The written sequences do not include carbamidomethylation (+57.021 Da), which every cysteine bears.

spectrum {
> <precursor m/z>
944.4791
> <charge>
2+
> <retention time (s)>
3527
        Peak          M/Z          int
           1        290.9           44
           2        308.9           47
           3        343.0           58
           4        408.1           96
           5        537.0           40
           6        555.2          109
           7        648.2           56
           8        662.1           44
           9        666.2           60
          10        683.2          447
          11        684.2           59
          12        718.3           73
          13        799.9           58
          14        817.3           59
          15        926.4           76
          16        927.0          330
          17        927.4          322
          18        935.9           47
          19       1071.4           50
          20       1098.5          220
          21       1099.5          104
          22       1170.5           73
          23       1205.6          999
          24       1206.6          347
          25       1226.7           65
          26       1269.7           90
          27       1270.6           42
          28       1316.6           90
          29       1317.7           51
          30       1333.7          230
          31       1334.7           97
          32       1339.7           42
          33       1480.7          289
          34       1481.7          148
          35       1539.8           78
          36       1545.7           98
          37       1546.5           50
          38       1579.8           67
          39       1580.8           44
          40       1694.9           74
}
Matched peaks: 718.3 (y7); 817.3 (y8 +V); 1205.6 (y11 +PYQ); 1333.7 (y12 +Q); 1480.7 (y13 +F); 1579.8 (y14 +V); 308.9 (b3 +GHN); 408.1 (b4 +V); 555.2 (b5 +F); 683.2 (b6 +Q); 1071.4 (b9 +PYQ); 1170.5 (b10 +V); 1539.8 (b14); 927.4 (y9-H2O); 1316.6 (y12-NH3); 537.0 (b5-H2O); 666.2 (b6-NH3); 926.4 (b8-NH3); 684.2 (b6 isotope); 1206.6 (y11 isotope); 1317.7 (y12-NH3 isotope); 1334.7 (y12 isotope); 1481.7 (y13 isotope); 1580.8 (y14 isotope)
Plausible peptides:
- GHNVFQPYQVNAALMAK	0.90
Calculated mass: 1886.9461 Da; Error: -1.3 ppm; Intensity explained: 74%; Backbone bonds with an ion: 7 of 16; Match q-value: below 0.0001; Stretches of unproven order: G1-N3, P7-Q9, N11-L14, M15-K17

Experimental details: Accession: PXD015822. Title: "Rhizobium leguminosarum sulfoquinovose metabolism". The analysed material came from Rhizobium cf. leguminosarum. Sample details: material: whole cell lysate; treatment: sulfoquinovose. Proteins were cut into peptides with trypsin. Acquisition: CID on LTQ Orbitrap Elite. Fragment m/z values are accurate only to about 0.5.